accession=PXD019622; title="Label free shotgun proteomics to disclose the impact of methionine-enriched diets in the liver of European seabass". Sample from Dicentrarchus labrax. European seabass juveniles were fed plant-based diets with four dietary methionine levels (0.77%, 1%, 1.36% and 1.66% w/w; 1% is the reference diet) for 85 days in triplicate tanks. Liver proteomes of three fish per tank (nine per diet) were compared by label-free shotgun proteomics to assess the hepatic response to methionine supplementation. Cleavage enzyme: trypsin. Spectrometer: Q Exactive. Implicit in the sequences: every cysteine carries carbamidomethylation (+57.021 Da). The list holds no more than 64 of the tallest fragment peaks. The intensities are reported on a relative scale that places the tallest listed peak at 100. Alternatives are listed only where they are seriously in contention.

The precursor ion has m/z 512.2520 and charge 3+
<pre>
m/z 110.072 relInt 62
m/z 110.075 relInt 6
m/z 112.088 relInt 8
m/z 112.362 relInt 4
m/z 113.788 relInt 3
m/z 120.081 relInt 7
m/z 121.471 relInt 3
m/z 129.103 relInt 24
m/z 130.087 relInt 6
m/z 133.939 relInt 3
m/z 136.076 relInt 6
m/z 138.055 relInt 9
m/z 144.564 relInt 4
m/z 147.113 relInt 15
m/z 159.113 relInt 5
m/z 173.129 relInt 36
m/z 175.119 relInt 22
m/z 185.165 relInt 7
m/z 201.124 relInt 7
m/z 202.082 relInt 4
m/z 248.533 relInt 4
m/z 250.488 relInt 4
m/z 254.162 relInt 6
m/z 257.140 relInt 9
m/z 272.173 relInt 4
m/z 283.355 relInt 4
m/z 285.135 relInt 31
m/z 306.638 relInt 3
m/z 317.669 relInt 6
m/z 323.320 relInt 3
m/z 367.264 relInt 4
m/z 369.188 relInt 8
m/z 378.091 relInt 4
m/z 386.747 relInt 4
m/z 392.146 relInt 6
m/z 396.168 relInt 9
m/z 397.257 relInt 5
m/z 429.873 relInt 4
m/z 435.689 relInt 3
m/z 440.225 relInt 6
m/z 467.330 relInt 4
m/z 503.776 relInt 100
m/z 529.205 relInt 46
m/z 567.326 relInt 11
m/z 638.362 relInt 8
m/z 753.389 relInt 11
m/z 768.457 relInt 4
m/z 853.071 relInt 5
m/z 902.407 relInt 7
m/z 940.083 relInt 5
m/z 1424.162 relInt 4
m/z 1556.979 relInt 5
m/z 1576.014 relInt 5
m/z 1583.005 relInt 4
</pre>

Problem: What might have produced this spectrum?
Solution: HFEDPRDAPPPTR 98%

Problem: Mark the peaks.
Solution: 175.119 is y1, 567.326 is y5, 638.362 is y6, 753.389 is y7, 503.776 is y9++, 285.135 is b2, 529.205 is b4, 396.168 is b3-H2O, 257.140 is a2, 254.162 is int(PR), 369.188 is int(DPR), 392.146 is int(FED), 440.225 is int(PRDA), 110.072 is immonium H, 112.088 is immonium R-NH3, 120.081 is immonium F

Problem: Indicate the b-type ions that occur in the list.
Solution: b2 and b4.

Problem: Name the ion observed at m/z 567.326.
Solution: The peak at m/z 567.326 comes from y5, that is, the last 5 residues (PPPTR), charge 1+.